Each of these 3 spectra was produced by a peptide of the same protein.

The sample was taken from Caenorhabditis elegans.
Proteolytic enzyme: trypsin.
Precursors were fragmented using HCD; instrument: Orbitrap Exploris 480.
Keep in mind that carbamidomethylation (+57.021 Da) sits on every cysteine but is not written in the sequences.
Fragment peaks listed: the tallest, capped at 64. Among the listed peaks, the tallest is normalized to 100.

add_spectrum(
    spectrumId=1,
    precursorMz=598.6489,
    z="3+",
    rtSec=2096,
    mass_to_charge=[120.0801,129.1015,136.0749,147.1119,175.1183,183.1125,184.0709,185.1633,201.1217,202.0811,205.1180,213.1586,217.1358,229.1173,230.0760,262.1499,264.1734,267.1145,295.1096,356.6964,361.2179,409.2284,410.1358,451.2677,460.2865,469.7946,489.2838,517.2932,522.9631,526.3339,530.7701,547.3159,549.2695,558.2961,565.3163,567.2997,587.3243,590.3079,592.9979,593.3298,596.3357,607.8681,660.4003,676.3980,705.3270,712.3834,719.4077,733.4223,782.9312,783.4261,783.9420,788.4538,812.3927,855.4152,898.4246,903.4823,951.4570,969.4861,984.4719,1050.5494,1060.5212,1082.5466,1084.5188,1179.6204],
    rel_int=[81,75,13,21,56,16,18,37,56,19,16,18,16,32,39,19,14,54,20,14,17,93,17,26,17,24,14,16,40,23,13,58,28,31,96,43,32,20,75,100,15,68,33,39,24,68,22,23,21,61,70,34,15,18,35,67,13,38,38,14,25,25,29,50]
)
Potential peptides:
- NDGSIKPGEIAFGVPHR - 99%
Labelled peaks: immonium F at 120.08; y1 at 175.12; a2 at 202.08; y3 2+ at 205.12; b2 at 230.08; y6 2+ at 356.70; y3 at 409.23; y5 at 565.32; y11 2+ at 590.31; y6 at 712.38; y15 2+ at 782.93; y7 at 783.43; b9 at 898.42; b11 at 1082.55; y11 at 1179.62

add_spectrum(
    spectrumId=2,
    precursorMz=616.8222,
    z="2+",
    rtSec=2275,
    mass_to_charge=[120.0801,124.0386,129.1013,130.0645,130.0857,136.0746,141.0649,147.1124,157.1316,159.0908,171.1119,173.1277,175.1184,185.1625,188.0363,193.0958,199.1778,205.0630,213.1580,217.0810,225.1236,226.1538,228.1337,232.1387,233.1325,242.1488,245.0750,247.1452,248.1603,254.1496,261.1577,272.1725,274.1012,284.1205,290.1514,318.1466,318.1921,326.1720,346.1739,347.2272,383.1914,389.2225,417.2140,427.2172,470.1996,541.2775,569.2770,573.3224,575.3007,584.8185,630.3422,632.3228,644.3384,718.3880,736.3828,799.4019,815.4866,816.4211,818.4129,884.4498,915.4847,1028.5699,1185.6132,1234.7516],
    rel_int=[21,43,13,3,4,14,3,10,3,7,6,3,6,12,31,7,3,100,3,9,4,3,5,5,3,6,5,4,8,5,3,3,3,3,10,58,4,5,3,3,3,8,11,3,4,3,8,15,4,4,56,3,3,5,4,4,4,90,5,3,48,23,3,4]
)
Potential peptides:
- GM(ox)IVWGPEVTK - 99%
Labelled peaks: y1-H2O at 129.10; y1-NH3 at 130.09; b2-CH4SO at 141.06; y1 at 147.11; immonium W at 159.09; int IV-CO at 185.16; b2 at 205.06; int IV at 213.16; y2 at 248.16; b3-CH4SO at 254.15; int GPE at 284.12; a3 at 290.15; b3 at 318.15; int PEV at 326.17; y3 at 347.23; int GPEV at 383.19; a4 at 389.22; b4 at 417.21; int PEVT at 427.22; int WGPE at 470.20; y5 at 573.32; p-CH4SO 2+ at 584.82; y6 at 630.34; y7-NH3 at 799.40; y7 at 816.42; y8 at 915.48; y9 at 1028.57

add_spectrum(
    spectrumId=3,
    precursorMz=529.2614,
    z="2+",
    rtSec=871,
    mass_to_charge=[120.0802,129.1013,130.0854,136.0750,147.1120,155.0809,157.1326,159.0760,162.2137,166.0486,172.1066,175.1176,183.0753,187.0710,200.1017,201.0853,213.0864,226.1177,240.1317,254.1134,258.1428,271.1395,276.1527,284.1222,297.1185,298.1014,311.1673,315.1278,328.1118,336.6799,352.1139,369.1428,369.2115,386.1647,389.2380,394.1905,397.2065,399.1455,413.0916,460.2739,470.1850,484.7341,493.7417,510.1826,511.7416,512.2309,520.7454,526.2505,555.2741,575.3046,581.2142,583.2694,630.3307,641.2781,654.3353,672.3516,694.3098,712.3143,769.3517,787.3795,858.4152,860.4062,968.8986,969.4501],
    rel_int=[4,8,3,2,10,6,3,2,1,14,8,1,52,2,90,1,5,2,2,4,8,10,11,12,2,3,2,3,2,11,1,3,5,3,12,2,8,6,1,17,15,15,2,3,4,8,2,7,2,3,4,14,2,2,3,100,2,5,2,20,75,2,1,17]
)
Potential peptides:
- AQADPDAIEK - 99%
Labelled peaks: y1-H2O at 129.10; y1-NH3 at 130.09; y1 at 147.11; int AD-CO at 159.08; a2 at 172.11; b2-NH3 at 183.08; int AD at 187.07; b2 at 200.10; int DP at 213.09; b3-NH3 at 254.11; y2-H2O at 258.14; b3 at 271.14; y2 at 276.15; int ADP at 284.12; int QAD at 315.13; int DPD at 328.11; y6 2+ at 336.68; b4-NH3 at 369.14; b4 at 386.16; y3 at 389.24; y7 2+ at 394.19; int PDAI at 397.21; int ADPD at 399.15; y4 at 460.27; y9-H2O 2+ at 484.73; y9 2+ at 493.74; p-NH3 2+ at 520.75; int PDAIE at 526.25; y5 at 575.30; b6-NH3 at 581.21; y6-H2O at 654.34; y6 at 672.35; y7 at 787.38; y8 at 858.42; y9-NH3 at 969.45

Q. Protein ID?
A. Vesicle-fusing ATPase (nsf-1, Q94392).

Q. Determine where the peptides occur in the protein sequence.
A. NDGSIKPGEIAFGVPHR (115-131), AQADPDAIEK (540-549), GMIVWGPEVTK (583-593).

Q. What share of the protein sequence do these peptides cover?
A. Covered residues: 38/824 (5%).